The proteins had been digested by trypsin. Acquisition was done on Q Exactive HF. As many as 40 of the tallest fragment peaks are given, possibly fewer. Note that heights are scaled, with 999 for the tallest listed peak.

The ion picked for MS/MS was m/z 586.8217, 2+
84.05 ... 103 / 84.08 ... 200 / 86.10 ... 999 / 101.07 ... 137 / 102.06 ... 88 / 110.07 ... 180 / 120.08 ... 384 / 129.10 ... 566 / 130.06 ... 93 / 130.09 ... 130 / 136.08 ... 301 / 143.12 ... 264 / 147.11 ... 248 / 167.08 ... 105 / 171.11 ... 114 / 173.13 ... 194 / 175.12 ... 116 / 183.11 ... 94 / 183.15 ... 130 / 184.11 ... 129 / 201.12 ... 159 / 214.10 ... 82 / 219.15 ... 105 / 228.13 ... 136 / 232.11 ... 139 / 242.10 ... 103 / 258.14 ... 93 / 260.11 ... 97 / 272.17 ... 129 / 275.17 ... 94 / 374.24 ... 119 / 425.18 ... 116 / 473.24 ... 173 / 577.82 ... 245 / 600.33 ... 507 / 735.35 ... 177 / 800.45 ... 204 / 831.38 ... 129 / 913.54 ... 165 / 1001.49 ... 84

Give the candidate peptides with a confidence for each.
QMLSLPEVQK
Estimated probability: 99%
Other possibilities: n/a

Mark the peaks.
86.10 imm. L/I, 129.10 y(1)-H2O+, 600.33 y(5)+, 147.11 y(1)+, 577.82 p-H2O++, 800.45 y(7)+, 84.08 imm. K-NH3, 173.13 LS-CO internal, 913.54 y(8)+, 201.12 LS internal, 232.11 a(2)+, 101.07 a(1)+, 228.13 VQ internal, 130.09 y(1)-NH3+, 374.24 y(3)+, 242.10 b(2)-H2O+, 84.05 imm. E-H2O, 260.11 b(2)+, 183.11 LS-H2O internal, 275.17 y(2)+, 258.14 y(2)-NH3+, 102.06 imm. E

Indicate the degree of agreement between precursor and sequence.
Calc. m/z 586.8208, error +1.5 ppm.

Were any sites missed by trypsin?
No site was missed.

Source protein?
Bifunctional glutamate/proline--tRNA ligase (A0A7M7QFY7), residues 159 to 168.

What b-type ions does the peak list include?
b2.